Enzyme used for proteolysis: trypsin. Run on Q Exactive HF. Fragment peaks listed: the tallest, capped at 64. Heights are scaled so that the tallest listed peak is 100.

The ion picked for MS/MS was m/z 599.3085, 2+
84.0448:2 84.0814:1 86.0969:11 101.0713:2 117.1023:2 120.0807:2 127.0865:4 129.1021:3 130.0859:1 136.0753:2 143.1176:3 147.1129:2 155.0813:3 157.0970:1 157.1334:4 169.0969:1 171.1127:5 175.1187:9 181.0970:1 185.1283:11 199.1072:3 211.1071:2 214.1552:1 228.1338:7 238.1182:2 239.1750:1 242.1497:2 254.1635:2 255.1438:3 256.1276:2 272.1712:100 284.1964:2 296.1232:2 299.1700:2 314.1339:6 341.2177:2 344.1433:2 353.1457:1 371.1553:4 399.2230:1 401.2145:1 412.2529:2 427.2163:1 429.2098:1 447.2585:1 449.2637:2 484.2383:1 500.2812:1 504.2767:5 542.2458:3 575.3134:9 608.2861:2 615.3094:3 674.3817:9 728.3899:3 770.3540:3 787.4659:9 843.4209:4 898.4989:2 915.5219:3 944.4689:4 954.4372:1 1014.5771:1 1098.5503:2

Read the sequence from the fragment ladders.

The neutral mass is 1196.602 Da for the 2+ precursor at m/z 599.3085.

From the C-terminus, the y series, with water plus one proton (19.018) as its origin:
y1 175.1187: +156.1009 = R
y2 272.1712: +97.0525 = P
y4 500.2812: +228.1100 = perhaps D + L/I, or E + V, or M + P (order unknown)
y5 615.3094: +115.0282 = D
y6 728.3899: +113.0805 = L/I
y7 843.4209: +115.0310 = D
y8 944.4689: +101.0480 = T
y10 1098.5503: +154.0814 = perhaps G + P (order unknown)
Difference between MH+ and the last y ion: 99.06 = V

From these steps alone: V<154.0814>TDLD<228.1100>PR. I and L are not distinguished.

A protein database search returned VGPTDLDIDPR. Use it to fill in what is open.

154.0814: GP, 154.074 by calculation
228.1100: ID, 228.111 by calculation
The peptide's calculated mass is 1196.604 Da.

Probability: 99%
Interpreted peaks: 86.10 is imm(L/I), 127.09 is internal GP-CO, 129.10 is a2, 155.08 is internal GP, 157.10 is b2, 171.11 is internal PT-CO, 175.12 is y1, 181.10 is internal PT-H2O, 199.11 is internal PT, 238.12 is internal GPT-H2O, 255.14 is y2-NH3, 256.13 is internal GPT, 272.17 is y2, 296.12 is internal PTD-H2O, 314.13 is internal PTD, 344.14 is internal DLD, 371.16 is internal GPTD, 427.22 is internal PTDL, 500.28 is y4, 542.25 is internal PTDLD, 615.31 is y5, 728.39 is y6, 843.42 is y7, 944.47 is y8, 1098.55 is y10
Probable co-eluting peptide: LAVQLVAGGSGVK (2+, m/z 599.86): 147.11 is y1, 185.13 is b2, 284.20 is b3, 412.25 is b4, 447.26 is y5, 504.28 is y6, 575.31 is y7, 674.38 is y8, 787.47 is y9, 915.52 is y10